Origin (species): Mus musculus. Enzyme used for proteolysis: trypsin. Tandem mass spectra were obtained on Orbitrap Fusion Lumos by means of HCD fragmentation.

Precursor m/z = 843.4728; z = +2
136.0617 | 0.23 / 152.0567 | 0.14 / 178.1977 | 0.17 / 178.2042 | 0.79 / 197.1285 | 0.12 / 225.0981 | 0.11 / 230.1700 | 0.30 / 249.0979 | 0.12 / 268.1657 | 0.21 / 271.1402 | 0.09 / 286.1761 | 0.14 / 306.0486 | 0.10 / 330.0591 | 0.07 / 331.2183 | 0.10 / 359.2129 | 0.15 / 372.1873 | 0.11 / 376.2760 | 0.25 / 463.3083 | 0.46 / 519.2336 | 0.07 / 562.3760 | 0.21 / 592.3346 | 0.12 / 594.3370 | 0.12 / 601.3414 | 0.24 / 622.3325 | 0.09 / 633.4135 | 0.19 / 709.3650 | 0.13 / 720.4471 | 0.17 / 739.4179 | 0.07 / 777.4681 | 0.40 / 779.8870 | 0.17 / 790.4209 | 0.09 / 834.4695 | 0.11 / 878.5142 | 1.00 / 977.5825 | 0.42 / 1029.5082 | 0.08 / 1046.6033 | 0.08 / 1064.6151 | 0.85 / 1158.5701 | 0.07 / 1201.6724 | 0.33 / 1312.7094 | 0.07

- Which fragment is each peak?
  * 197.1285 = b2-H2O
* 225.0981 = int HS
* 230.1700 = intact tag
* 268.1657 = b3-H2O
* 271.1402 = int AAQ
* 286.1761 = b3
* 372.1873 = int TAAQ
* 376.2760 = y1
* 463.3083 = y2
* 562.3760 = y3
* 592.3346 = y10-H2O++
* 594.3370 = a6
* 601.3414 = y10++
* 622.3325 = b6
* 633.4135 = y4
* 709.3650 = b7
* 720.4471 = y5
* 777.4681 = y6
* 790.4209 = b8-H2O
* 834.4695 = precursor-H2O++
* 878.5142 = y7
* 977.5825 = y8
* 1046.6033 = y9-H2O
* 1064.6151 = y9
* 1201.6724 = y10
* 1312.7094 = y11-NH3

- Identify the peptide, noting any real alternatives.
  ITAAQHSVTGSAVSK[TMT6plex]
Confidence in the match: 0.99

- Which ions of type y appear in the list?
  y1, y2, y3, y4, y5, y6, y7, y8, y9 and y10.

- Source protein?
  Phosphatidylinositol-binding clathrin assembly protein (Picalm, Q7M6Y3), residues 10 to 24.